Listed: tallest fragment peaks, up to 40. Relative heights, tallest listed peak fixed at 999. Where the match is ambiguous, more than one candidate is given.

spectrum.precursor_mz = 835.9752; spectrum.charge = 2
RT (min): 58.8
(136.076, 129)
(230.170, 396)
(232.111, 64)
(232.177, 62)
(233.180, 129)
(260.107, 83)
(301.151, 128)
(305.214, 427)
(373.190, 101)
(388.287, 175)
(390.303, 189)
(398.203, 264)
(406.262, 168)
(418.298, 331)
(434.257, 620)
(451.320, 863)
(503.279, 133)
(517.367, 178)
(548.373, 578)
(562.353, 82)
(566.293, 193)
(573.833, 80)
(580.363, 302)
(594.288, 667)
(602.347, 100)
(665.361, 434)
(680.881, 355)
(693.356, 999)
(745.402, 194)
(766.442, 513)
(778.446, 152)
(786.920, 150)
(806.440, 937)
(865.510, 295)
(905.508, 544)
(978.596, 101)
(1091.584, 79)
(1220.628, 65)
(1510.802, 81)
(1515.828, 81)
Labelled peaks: 451.320 = y1 +K(tmtpro); 580.363 = y2 +E; 766.442 = y3 +W; 865.510 = y4 +V; 978.596 = y5 +I; 434.257 = b1 +(tmtpro)-E; 594.288 = b2 +C(cam); 693.356 = b3 +V; 806.440 = b4 +I; 905.508 = b5 +V; 1091.584 = b6 +W; 1220.628 = b7 +E; 562.353 = y2-H2O; 406.262 = a1; 566.293 = a2; 665.361 = a3; 778.446 = a4; 232.111 = int(C(cam)V-CO); 260.107 = int(C(cam)V); 373.190 = int(C(cam)VI); 305.214 = whole tag
Potential peptides:
  (tmtpro)-EC(cam)VIVWEK(tmtpro) (prob. 99%)
Modifications: a TMTpro tag on the N-terminus, carbamidomethylation on C2 and a TMTpro tag on K8
Molecular formula: C64[13C]14H125N13[15N]4O20S
Calculated mass: 1669.9359 Da
Matched intensity: 67%
Bond coverage: 7 of 7

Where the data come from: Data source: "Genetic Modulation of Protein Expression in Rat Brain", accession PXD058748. organism=Rattus norvegicus. Sample details: material: whole brain. Enzyme: trypsin. These are HCD spectra acquired on Orbitrap Fusion.